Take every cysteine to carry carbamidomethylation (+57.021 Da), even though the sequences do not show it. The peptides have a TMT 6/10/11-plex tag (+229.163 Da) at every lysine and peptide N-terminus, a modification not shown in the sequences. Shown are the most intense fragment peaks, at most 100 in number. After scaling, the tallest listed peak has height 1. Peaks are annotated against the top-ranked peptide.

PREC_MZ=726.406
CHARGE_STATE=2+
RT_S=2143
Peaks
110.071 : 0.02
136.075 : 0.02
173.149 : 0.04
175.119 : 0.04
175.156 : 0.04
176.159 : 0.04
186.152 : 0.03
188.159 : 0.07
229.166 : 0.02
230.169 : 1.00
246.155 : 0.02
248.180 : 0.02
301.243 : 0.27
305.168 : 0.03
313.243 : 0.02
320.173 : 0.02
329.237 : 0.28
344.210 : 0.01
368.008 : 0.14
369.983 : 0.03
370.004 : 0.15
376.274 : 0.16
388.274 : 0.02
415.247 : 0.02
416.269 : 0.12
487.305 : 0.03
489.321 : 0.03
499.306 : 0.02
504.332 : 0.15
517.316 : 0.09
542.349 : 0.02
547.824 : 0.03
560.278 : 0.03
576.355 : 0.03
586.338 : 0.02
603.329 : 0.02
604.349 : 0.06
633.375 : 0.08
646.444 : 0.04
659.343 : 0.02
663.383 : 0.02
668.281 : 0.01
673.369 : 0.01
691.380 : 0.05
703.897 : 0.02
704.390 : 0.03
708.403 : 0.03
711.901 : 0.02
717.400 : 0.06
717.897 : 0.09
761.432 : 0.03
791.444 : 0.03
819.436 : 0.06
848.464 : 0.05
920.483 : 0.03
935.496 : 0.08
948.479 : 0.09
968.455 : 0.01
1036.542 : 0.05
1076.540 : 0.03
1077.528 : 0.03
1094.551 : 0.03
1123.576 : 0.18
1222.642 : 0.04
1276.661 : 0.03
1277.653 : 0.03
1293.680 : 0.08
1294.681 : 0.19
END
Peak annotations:
376.274: y(1) +K
504.332: y(2) +Q
633.375: y(3) +E
761.432: y(4) +Q
848.464: y(5) +S
935.496: y(6) +S
1036.542: y(7) +T
1123.576: y(8) +S
329.237: b(1) +V
416.269: b(2) +S
517.316: b(3) +T
604.349: b(4) +S
691.380: b(5) +S
819.436: b(6) +Q
948.479: b(7) +E
1076.540: b(8) +Q
487.305: y(2)-NH3
499.306: b(3)-H2O
586.338: b(4)-H2O
673.369: b(5)-H2O
301.243: a(1)
388.274: a(2)
489.321: a(3)
576.355: a(4)
663.383: a(5)
791.444: a(6)
920.483: a(7)
717.400: prec-H2O²⁺
717.897: prec-NH3²⁺
230.169: tag ion
Proposed sequence: VSTSSQEQK
Confidence: very strong
Other contenders: none
Backbone bonds with an ion: 8 of 8 | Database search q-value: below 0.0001 | Protein's organism: Mus musculus

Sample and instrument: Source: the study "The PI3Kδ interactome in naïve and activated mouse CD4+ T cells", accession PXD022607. Material from Mus musculus was analysed. Sample details: material: CD4+ T cell blasts; extract: streptavidin affinity purification; mixed: p110δ-AviTag vs control pull-down, unstimulated vs TCR-stimulated. The protease used was trypsin. Run on Q Exactive Plus, fragmented with HCD.